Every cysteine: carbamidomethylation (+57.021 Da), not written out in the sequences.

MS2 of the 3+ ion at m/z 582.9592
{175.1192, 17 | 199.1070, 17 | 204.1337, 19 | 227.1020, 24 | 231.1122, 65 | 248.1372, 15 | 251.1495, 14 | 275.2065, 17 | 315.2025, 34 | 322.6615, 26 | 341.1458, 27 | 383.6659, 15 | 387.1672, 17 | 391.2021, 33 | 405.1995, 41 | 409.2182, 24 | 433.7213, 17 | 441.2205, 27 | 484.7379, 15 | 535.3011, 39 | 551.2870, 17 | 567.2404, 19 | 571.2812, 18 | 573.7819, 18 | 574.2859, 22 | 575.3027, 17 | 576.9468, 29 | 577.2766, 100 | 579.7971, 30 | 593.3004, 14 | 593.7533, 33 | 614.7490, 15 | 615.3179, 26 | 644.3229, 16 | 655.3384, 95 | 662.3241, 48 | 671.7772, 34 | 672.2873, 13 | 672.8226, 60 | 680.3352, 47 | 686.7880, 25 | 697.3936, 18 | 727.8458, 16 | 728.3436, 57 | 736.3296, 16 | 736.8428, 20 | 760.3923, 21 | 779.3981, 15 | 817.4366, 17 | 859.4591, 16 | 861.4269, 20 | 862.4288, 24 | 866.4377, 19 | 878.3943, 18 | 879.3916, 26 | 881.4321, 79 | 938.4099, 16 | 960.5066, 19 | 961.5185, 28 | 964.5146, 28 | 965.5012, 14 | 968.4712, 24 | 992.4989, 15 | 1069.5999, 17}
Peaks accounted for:
mz,ion
315.2025,y3 +PAK
655.3384,y6 +PQD
881.4321,y8 +PE
441.2205,y8 2+
968.4712,y9 +S
484.7379,y9 2+
251.1495,b2 +HL
409.2182,b4 +SA
593.3004,b6 +PS
680.3352,b7 +S
779.3981,b8 +V
866.4377,b9 +S
433.7213,b9 2+
391.2021,b4-H2O
662.3241,b7-H2O
576.9468,precursor-H2O 3+
577.2766,precursor-NH3 3+
341.1458,internal PQD
567.2404,internal PEPQD
ID: HLSAPSSVSPEPQDPAK (secure, 99%)
Molecular formula: C75H119N21O27; Monoisotopic mass: 1745.8584 Da; Mass error: -1.5 ppm; Cleavages seen: 8 of 16

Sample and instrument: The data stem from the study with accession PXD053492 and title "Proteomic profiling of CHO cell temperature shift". Biological source: Cricetulus griseus. Experimental condition: strain: CHO-K1 (monoclonal antibody producing); material: cells; medium: SFM-II; treatment: 37 °C (no shift). Digestion protease: trypsin. Instrument used: Orbitrap Eclipse. Fragmentation used: HCD.